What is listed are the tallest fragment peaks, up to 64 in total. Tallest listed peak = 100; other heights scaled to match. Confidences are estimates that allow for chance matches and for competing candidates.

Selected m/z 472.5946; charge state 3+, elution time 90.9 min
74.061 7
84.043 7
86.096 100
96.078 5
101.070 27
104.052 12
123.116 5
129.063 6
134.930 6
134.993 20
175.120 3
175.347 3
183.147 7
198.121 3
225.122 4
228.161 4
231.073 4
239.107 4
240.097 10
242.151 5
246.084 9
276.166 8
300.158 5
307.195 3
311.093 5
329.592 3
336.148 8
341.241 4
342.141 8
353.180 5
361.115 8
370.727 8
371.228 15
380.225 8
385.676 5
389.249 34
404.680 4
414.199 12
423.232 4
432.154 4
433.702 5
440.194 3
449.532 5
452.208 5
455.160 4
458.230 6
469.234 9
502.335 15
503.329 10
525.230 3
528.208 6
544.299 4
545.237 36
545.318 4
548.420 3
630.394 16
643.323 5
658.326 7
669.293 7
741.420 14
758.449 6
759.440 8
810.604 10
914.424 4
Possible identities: {"IADNMLQQLLTR": "almost certain, 99%"}
Mods: none
Molecular formula: C60H106N18O19S
Monoisotopic mass: 1414.7602 Da
Share of listed intensity explained: 58%
Source protein: Isocitrate dehydrogenase (NADP(+)) (icd, I3R7T1)
Protein positions: 280-291
Organism: Haloferax mediterranei
Neutral mass: 1414.762 Da
Peak annotations: 74.06: immonium T | 84.04: immonium Q-NH3 | 86.10: immonium L/I | 101.07: immonium Q | 104.05: immonium M | 175.12: y1 | 242.15: internal-LQ | 276.17: y2 | 300.16: b3 | 361.12: internal-DNM | 370.73: y6-H2O++ | 389.25: y3 | 414.20: b4 | 432.15: internal-ADNM | 502.34: y4 | 528.21: b5-NH3 | 545.24: b5 | 630.39: y5 | 643.32: y11-NH3++ | 658.33: b6 | 741.42: y6-NH3 | 758.45: y6 | 914.42: b8

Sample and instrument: Derived from Haloferax mediterranei ATCC 33500. The sample: strain: R-4 (ATCC 33500); material: membrane fraction (detergent micelles); genotype: wild type; treatment: anaerobic with 50 mM nitrate (denitrifying); time: 6 days anaerobic incubation; medium: 20% salt water with 0.5% yeast extract; extract: Triton X-100 solubilised membrane proteins; method: reversed-phase peptide LC, positive ESI QTOF, Auto MS/MS. The proteins underwent trypsin digestion. Fragmented by CID.